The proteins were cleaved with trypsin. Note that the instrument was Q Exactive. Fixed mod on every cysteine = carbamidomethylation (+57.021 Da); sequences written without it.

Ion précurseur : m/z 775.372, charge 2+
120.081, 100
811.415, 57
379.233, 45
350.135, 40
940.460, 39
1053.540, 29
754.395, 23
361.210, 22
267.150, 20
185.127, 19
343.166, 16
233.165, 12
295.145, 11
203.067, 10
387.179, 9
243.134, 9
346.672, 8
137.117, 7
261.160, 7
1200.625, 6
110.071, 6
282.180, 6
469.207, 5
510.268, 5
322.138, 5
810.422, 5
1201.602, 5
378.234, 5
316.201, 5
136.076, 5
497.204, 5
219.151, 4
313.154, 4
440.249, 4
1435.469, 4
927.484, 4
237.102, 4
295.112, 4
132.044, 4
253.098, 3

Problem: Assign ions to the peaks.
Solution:
120.081 → immonium F
811.415 → y7
379.233 → y3
350.135 → b3
940.460 → y8
1053.540 → y9
754.395 → y6
267.150 → internal FF-CO
185.127 → y1
233.165 → internal FL-CO
295.145 → internal FF
203.067 → b2
243.134 → internal LE
261.160 → internal FL
282.180 → y2
469.207 → a4
322.138 → a3
497.204 → b4

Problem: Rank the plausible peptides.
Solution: SDFFLEGPFMPPR[Label:13C(6)15N(4)] (99%)

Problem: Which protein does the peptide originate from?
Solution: Eukaryotic translation initiation factor 4 gamma 2 (EIF4G2, P78344), residues 348 to 360.

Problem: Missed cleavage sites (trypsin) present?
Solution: No, none.